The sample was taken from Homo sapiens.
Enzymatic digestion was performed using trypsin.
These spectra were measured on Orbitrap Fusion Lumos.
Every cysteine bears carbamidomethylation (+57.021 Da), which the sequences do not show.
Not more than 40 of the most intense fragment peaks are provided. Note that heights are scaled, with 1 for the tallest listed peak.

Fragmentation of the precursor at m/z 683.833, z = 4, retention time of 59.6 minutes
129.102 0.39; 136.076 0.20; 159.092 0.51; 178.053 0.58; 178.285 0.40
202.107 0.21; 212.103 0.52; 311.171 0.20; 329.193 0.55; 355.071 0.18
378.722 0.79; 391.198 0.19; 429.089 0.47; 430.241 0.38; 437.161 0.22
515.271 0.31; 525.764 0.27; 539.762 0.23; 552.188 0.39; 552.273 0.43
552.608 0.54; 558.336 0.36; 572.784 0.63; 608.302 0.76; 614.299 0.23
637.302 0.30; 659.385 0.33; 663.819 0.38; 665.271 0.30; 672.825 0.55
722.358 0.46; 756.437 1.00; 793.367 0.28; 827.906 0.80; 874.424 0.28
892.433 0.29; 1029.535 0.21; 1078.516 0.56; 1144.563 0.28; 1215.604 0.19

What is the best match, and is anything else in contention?
[-17.0265]-QGMHDLKVWPNVEADGSEPTKTPGR - almost certain

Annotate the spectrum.
159.092 is Imm-W; 212.103 is int PN; 311.171 is int PNV; 329.193 is y(3); 378.722 is y(7)²⁺; 430.241 is y(4); 437.161 is b(4); 515.271 is y(10)²⁺; 539.762 is b(9)²⁺; 552.188 is b(5); 552.273 is y(16)³⁺; 552.608 is y(16)³⁺+i; 558.336 is y(5); 572.784 is y(11)²⁺; 608.302 is y(12)²⁺; 614.299 is y(17)³⁺; 659.385 is y(6); 663.819 is y(13)-H2O²⁺; 665.271 is b(6); 672.825 is y(13)²⁺; 722.358 is y(14)²⁺; 756.437 is y(7); 793.367 is b(7); 827.906 is y(16)²⁺; 874.424 is y(24)³⁺; 892.433 is b(8); 1029.535 is y(10); 1078.516 is b(9); 1144.563 is y(11); 1215.604 is y(12)

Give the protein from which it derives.
Phosphatidylinositol 3-kinase catalytic subunit type 3 (PIK3C3, Q8NEB9), residues 138 to 162.

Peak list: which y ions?
y3, y4, y5, y6, y7, y10, y11, y12, y13, y14, y16, y17 and y24.

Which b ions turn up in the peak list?
b4, b5, b6, b7, b8 and b9.